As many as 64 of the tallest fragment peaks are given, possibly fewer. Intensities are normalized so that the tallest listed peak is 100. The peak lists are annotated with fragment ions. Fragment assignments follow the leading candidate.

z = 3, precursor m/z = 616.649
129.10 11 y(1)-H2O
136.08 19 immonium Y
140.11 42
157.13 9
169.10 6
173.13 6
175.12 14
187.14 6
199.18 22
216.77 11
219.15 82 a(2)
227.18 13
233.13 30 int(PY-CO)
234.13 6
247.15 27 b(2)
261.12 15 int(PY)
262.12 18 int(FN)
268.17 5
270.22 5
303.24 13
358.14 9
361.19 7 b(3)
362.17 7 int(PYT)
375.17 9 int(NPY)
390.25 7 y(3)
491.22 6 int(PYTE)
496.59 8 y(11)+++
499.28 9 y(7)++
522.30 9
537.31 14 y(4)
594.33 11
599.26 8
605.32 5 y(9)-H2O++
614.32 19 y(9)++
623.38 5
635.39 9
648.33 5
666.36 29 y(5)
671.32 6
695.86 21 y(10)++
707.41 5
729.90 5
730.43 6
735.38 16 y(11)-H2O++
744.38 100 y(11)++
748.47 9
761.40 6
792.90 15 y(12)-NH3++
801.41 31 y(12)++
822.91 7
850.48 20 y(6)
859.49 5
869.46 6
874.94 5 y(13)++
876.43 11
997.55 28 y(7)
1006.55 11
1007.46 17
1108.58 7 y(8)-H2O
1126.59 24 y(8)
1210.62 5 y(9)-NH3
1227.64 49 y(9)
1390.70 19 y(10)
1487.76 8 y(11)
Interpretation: VFNPYTEFK(prop)EFSRK (good)
PTMs: propionylation on K9
Formula: C88H126N20O24
Monoisotopic mass: 1846.9254 Da
Bond coverage: 11 of 13
Taxon: Homo sapiens
Measured neutral mass: 1846.925 Da
Residues the ladder does not order: S12-K14

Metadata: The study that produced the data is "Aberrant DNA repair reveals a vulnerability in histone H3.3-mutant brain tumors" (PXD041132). Origin (species): Homo sapiens. Conditions of this sample: strain: U2OS; material: cells (histone gel bands from total extract). The proteins were cleaved with trypsin. The peptide ions were fragmented by HCD; the mass spectrometer was Q Exactive HF.